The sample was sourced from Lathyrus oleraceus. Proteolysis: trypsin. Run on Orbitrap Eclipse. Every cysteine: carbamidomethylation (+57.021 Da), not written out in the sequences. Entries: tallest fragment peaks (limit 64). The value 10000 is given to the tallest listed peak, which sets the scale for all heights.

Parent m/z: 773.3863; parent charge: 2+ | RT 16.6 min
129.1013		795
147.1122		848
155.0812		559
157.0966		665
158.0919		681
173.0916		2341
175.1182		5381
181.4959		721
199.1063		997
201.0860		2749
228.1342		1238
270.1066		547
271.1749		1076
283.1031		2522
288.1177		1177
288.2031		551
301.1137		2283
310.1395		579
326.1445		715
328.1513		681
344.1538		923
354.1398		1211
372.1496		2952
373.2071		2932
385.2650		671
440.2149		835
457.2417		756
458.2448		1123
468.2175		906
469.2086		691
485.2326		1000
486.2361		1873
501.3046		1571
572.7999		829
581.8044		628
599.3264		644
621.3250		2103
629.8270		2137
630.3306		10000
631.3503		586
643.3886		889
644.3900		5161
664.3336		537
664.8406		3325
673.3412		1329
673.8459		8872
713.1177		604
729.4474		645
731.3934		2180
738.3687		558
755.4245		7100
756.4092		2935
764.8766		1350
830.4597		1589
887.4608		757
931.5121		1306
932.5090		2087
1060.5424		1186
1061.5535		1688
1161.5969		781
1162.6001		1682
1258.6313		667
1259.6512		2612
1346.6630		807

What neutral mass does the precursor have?
1544.758 Da, the result of (m/z minus 1.00728) times 2.

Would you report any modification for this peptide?
No.

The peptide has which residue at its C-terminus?
Lysine, written K.

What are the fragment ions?
147.1122 y1 +K
373.2071 y3 +PE
501.3046 y4 +K
731.3934 y6 +TE
830.4597 y7 +V
931.5121 y8 +T
1060.5424 y9 +E
1161.5969 y10 +T
629.8270 y11 2+ +P
673.3412 y12 2+ +S
201.0860 b2 +AE
288.1177 b3 +S
129.1013 y1-H2O
664.3336 y12-H2O 2+
270.1066 b3-H2O
173.0916 a2
764.8766 prec-NH3 2+
310.1395 PTE-H2O internal
328.1513 PTE internal

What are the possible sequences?
AESPTETVTEKPEK (prob. 99%)